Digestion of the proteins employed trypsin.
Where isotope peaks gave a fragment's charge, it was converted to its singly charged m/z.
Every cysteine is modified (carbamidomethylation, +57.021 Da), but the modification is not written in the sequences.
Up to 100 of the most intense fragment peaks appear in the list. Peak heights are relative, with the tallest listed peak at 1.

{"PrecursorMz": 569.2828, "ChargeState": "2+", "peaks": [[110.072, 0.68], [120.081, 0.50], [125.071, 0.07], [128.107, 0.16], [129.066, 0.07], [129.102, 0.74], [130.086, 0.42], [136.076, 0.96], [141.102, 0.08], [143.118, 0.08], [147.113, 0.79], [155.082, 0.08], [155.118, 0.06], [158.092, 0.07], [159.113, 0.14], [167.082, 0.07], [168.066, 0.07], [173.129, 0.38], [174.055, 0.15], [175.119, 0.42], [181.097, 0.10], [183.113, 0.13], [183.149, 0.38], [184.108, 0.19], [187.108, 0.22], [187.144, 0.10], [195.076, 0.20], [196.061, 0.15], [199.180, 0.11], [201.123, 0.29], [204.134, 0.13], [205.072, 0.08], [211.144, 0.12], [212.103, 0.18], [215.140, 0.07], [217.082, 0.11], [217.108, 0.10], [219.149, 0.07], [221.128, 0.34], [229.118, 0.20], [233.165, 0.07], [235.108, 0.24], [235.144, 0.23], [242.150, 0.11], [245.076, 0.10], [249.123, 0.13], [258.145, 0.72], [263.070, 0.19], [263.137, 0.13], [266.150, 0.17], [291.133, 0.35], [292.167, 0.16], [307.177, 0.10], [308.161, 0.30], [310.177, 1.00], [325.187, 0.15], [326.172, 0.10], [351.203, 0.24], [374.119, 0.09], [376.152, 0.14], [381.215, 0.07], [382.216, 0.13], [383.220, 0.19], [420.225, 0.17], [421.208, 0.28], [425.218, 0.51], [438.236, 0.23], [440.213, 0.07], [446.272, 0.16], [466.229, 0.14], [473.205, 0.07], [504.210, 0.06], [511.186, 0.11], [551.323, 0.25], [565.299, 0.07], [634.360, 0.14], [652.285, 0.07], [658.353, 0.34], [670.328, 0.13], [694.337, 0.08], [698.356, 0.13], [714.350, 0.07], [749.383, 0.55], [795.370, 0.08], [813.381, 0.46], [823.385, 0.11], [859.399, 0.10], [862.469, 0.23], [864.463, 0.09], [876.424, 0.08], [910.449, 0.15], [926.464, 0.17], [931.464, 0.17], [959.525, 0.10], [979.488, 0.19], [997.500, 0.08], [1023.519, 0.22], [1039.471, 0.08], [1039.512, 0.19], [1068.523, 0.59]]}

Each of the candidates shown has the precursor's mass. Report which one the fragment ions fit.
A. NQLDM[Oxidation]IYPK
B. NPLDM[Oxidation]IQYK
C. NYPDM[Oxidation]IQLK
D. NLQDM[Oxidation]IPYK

Pick B, NPLDM[Oxidation]IQYK. Totals of matched b and y ions: 2 for A, 11 for B, 2 for C and 4 for D.

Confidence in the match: 99%
Peak assignments:
- y1-H2O, 129.10
- y1-NH3, 130.09
- Imm-Y, 136.08
- y1, 147.11
- a2, 184.11
- b2-NH3, 195.08
- b2, 212.10
- y2-H2O, 292.17
- b3-H2O, 307.18
- b3-NH3, 308.16
- y2, 310.18
- b3, 325.19
- internal PLD, 326.17
- internal LDM[Oxidation], 376.15
- y3-H2O, 420.23
- y3-NH3, 421.21
- y3, 438.24
- b4, 440.21
- internal PLDM[Oxidation], 473.21
- internal DM[Oxidation]IQ, 504.21
- y4, 551.32
- y5-CH4SO, 634.36
- y5, 698.36
- internal PLDM[Oxidation]IQ, 714.35
- y6-CH4SO, 749.38
- y6-H2O, 795.37
- y6, 813.38
- y7-CH4SO, 862.47
- y7, 926.46
- y8-CH4SO, 959.53
- y8, 1023.52